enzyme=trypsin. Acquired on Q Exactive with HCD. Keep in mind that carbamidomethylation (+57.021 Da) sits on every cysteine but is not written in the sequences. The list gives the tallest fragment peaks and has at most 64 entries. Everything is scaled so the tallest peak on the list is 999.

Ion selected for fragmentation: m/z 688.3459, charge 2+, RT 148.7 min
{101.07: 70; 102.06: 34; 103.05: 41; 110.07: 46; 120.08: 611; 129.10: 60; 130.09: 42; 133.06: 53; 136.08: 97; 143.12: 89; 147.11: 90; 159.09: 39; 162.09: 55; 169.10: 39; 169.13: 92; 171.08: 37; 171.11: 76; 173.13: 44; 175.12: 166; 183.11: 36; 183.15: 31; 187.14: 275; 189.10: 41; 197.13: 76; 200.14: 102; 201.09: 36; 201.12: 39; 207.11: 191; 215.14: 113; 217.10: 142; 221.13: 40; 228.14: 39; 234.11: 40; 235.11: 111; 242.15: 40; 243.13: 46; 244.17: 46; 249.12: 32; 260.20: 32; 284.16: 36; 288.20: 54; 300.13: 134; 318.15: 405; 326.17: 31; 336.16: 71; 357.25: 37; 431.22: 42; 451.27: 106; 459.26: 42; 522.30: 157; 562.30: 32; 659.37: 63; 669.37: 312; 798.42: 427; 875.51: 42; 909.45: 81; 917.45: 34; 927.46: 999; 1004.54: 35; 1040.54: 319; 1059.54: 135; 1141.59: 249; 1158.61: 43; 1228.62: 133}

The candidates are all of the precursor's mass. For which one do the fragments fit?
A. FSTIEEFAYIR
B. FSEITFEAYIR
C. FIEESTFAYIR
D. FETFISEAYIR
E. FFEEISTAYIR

Candidate A.

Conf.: firm
Marked peaks: 102.06 = imm. E, 120.08 = imm. F, 136.08 = imm. Y, 175.12 = y1, 187.14 = int TI-CO, 197.13 = int TI-H2O, 207.11 = a2, 215.14 = int TI, 217.10 = b2-H2O, 235.11 = b2, 243.13 = int IE, 288.20 = y2, 318.15 = b3-H2O, 336.16 = b3, 431.22 = b4-H2O, 451.27 = y3, 522.30 = y4, 562.30 = y9-H2O++, 669.37 = y5, 798.42 = y6, 909.45 = y7-H2O, 927.46 = y7, 1040.54 = y8, 1141.59 = y9, 1228.62 = y10
Probably mixed in: FTASVGIQVVGDDLTVTNPK [z=3] - 147.11 = y1, 244.17 = y2, 249.12 = b2, 459.26 = y4, 659.37 = y6, 1059.54 = y10, 1158.61 = y11